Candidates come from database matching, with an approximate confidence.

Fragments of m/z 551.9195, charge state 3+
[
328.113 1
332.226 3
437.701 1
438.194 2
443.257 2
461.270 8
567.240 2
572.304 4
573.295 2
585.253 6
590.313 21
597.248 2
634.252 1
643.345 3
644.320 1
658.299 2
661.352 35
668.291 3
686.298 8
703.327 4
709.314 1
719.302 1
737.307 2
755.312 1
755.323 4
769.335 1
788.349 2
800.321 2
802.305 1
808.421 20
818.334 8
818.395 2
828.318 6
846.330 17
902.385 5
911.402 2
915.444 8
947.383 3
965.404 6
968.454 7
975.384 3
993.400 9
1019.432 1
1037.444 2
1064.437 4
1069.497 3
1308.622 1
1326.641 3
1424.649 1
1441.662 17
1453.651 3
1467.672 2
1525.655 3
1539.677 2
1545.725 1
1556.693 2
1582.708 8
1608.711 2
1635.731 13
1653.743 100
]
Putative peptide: (+26.02)-ADDKETC(+57.02)FAEEGKK, highly likely, 90%
PTMs: an acetaldehyde adduct on the N-terminus and carbamidomethylation on C7; Calculated monoisotopic mass: 1652.7352 Da; Precursor error: +0.9 ppm; Intensity explained: 80%; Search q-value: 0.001; Taxon: Homo sapiens; Neutral mass: 1652.737 Da
Peaks accounted for: [(1653.74, "parent"), (661.35, "y6"), (590.31, "y5"), (808.42, "y7"), (846.33, "b7"), (1441.66, "y12"), (993.40, "b8"), (818.33, "a7"), (686.30, "b6"), (461.27, "y4"), (968.45, "y8"), (585.25, "b5"), (965.40, "a8"), (828.32, "b7-H2O"), (1064.44, "b9"), (572.30, "y5-H2O"), (1069.50, "y9"), (668.29, "b6-H2O"), (975.38, "b8-H2O"), (1326.64, "y11"), (332.23, "y3"), (643.35, "y6-H2O"), (443.26, "y4-H2O"), (1539.68, "y13-NH3"), (1556.69, "y13"), (567.24, "b5-H2O"), (573.30, "y5-NH3"), (597.25, "b10++"), (438.19, "b4-H2O"), (1308.62, "y11-H2O"), (1424.65, "y12-NH3"), (328.11, "b3"), (644.32, "y6-NH3")]

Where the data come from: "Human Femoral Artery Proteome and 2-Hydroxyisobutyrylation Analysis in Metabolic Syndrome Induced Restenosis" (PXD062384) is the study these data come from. Origin (species): Homo sapiens. The digestion used trypsin. Spectra from timsTOF Pro. Charge deconvolution was applied to those fragments whose charge was readable.